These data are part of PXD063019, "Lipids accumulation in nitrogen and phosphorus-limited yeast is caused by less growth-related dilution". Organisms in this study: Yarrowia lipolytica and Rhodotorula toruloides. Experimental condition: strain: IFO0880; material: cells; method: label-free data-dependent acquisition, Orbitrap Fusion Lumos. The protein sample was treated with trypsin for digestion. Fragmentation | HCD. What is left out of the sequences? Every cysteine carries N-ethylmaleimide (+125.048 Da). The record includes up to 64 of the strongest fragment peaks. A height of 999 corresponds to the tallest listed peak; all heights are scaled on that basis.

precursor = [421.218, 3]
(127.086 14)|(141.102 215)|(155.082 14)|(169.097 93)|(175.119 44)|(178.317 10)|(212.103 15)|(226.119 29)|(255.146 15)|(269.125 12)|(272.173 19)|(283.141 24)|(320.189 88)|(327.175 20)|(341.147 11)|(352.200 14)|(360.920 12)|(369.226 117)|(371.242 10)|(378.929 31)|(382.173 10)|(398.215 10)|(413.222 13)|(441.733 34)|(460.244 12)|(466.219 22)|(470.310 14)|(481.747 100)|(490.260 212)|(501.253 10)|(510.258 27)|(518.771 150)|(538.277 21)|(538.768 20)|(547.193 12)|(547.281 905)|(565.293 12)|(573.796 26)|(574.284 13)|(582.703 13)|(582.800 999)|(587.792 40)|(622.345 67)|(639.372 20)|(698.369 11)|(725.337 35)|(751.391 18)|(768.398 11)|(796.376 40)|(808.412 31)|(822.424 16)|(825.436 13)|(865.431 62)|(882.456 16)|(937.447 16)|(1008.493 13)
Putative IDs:
- PAGGPGGEGGRPPR [99%]
Formula: C52H84N20O17
Monoisotopic mass: 1260.6323 Da
Explained intensity: 90%
Bond coverage: 10 of 13
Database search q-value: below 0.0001
Source protein: BY PROTMAP: gi|472581792|gb|EMS19507.1| translation initiation factor eIF-4B [Rhodosporidium toruloides NP11] gi|647402528|emb|CDR48761.1| RHTO0S20e00826g1_1 [Rhodosporidium toruloides] (FGENESH: predicted gene_15.31, A0A0K3CMK3)
Taxon: Rhodotorula toruloides
Neutral mass: 1260.632 Da
Termini: one end was not made by the enzyme
Peaks accounted for: {"int(GP-CO)": 127.086, "a2": 141.102, "int(GP)": 155.082, "b2": 169.097, "y1": 175.119, "int(GGP)": 212.103, "b3": 226.119, "y2-NH3": 255.146, "int(GGPG)": 269.125, "y2": 272.173, "b4": 283.141, "y6++": 320.189, "int(PGGE)": 341.147, "y3-NH3": 352.200, "y3": 369.226, "y8++": 413.222, "y9++": 441.733, "y10-NH3++": 481.747, "y10++": 490.260, "y11-NH3++": 510.258, "y11++": 518.771, "y12-H2O++": 538.277, "y12-NH3++": 538.768, "y12++": 547.281, "y13-H2O++": 573.796, "y13-NH3++": 574.284, "y13++": 582.800, "y6-NH3": 622.345, "y6": 639.372, "y7-NH3": 751.391, "y8-NH3": 808.412, "y8": 825.436, "y9-NH3": 865.431, "y9": 882.456}